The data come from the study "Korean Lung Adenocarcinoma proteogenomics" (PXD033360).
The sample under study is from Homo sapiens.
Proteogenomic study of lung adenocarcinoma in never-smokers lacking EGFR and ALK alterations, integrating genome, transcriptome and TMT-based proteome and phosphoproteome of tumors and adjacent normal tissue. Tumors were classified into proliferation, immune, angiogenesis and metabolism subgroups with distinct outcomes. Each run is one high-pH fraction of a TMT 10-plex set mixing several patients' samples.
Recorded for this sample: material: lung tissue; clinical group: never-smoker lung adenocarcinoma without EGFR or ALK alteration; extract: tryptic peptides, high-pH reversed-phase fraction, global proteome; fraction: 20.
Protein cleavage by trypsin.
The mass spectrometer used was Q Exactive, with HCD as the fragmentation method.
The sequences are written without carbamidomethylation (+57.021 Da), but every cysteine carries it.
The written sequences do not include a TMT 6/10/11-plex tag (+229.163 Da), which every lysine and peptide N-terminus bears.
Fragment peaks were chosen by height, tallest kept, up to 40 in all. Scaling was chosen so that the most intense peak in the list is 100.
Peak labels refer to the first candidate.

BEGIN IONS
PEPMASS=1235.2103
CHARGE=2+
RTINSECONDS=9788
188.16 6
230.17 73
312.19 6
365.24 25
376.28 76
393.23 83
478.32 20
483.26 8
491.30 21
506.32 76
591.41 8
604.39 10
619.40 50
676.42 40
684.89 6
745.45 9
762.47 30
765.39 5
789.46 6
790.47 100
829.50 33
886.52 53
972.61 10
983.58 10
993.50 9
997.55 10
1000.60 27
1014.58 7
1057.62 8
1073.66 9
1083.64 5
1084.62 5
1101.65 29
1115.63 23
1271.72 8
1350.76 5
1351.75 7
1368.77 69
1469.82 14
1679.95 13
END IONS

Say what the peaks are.
230.17 is intact tag, 312.19 is int(PLT), 365.24 is a1, 376.28 is y1, 393.23 is b1, 478.32 is a2, 483.26 is int(PGVTQ), 491.30 is y2, 506.32 is b2, 591.41 is a3, 604.39 is y3, 619.40 is b3, 676.42 is b4, 684.89 is y11^2+, 762.47 is a5, 790.47 is b5, 829.50 is y5, 886.52 is y6, 972.61 is a7, 983.58 is b7-17, 997.55 is y7-17, 1000.60 is b7, 1014.58 is y7, 1073.66 is a8, 1083.64 is b8-18, 1084.62 is b8-17, 1101.65 is b8, 1115.63 is y8, 1271.72 is y10, 1350.76 is y11-18, 1351.75 is y11-17, 1368.77 is y11, 1469.82 is y12, 1679.95 is y14

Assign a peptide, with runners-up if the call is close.
YILGNPLTPGVTQGPQIDK
Conf.: confident

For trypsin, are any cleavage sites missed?
It has none.